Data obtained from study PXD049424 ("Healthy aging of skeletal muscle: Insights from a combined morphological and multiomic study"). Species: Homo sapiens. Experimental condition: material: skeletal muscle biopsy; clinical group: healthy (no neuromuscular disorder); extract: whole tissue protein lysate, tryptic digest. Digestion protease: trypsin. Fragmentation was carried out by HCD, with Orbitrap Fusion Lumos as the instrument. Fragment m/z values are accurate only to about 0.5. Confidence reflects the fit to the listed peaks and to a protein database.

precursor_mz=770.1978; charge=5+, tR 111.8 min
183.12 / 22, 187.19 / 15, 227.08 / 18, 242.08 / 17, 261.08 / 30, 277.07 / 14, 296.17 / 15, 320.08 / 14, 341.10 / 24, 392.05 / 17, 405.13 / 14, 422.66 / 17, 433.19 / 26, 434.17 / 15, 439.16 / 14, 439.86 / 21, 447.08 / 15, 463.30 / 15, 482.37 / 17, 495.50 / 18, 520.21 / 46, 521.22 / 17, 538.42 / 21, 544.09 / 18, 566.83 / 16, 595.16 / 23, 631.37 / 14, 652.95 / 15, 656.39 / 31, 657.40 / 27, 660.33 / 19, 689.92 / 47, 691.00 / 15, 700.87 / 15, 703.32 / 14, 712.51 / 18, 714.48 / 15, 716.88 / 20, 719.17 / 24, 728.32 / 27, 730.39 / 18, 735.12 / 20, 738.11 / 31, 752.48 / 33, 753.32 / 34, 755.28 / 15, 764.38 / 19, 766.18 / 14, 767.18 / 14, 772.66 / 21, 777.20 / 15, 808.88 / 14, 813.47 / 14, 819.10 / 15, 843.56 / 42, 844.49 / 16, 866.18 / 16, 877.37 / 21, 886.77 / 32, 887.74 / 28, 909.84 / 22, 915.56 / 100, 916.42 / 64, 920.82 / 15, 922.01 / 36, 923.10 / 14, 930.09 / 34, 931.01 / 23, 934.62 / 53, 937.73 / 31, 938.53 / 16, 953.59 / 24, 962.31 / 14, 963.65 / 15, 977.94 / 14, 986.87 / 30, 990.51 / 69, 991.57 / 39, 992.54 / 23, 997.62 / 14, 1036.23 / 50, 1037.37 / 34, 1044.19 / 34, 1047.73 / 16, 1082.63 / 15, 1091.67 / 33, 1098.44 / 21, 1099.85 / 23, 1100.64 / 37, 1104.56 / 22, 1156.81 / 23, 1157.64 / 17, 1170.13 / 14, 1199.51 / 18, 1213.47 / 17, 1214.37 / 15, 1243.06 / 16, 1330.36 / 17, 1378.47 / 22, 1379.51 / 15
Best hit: IPVKYLEFISECIIQVLQSKHPGDFGADAQGAMNK
Match probability: 99%
Chemical formula: C173H272N44O51S2; Calculated monoisotopic mass: 3845.9485 Da; Precursor mass error: +1.1 ppm; Matched intensity: 33%; Cleavages seen: 18 of 34; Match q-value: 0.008; Protein: Myoglobin (MB, P02144); Location: 100-134
Marked peaks:
a2: 183.12
y2: 261.08
y3: 392.05
y4: 463.30
y5: 520.21
y5 M+1: 521.22
b11 2+: 660.33
y14 2+: 689.92
b6: 714.48
y7: 719.17
b7 or y24 3+: 843.56
y17 2+: 866.18
y25 3+: 886.77
y26 3+: 915.56
y18 2+: 930.09
y10: 962.31
y19 2+: 986.87
b8: 990.51
b8 M+1: 991.57
y20 2+: 1036.23
y21 2+: 1099.85
y22 2+: 1156.81
y14: 1378.47
y14 M+1: 1379.51